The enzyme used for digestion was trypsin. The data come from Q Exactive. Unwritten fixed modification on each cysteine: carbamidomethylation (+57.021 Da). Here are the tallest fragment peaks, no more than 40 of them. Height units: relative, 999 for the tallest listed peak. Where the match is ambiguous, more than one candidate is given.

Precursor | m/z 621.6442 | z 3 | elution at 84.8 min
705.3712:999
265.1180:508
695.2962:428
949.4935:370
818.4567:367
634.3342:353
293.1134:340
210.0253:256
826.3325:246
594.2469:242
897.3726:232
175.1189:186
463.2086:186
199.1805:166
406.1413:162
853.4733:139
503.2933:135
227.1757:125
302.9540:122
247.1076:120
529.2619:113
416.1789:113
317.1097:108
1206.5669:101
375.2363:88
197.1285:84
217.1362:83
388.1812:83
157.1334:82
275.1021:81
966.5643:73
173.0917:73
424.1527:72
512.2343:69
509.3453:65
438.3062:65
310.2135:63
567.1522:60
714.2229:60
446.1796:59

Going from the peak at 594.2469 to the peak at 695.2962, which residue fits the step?
The difference is 101.0493, which corresponds to threonine (T), residue mass 101.0477.

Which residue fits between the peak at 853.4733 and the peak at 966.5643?
The difference is 113.0910, which corresponds to leucine or isoleucine (L/I), residue mass 113.0841.

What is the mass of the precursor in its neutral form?
A neutral mass of 1861.911 Da follows from (m/z − 1.00728) × 3.

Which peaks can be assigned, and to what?
175.1189: y(1), 463.2086: y(3), 594.2469: y(4), 695.2962: y(5), 826.3325: y(6), 897.3726: y(7), 1206.5669: y(10), 317.1097: b(3), 416.1789: b(4), 529.2619: b(5), 853.4733: b(8), 966.5643: b(9), 446.1796: y(3)-NH3, 512.2343: b(5)-NH3, 388.1812: a(4), 310.2135: int PVI, 438.3062: int VLKP

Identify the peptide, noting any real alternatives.
SDNVLKPVIAMTMCQR (confidence 99%)

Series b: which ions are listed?
b3, b4, b5, b8 and b9.

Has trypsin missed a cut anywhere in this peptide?
Zero missed sites.

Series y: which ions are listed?
y1, y3, y4, y5, y6, y7 and y10.

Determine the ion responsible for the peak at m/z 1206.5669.
The peak at m/z 1206.5669 is y(10): the last 10 residues (PVIAMTMCQR), charge 1+.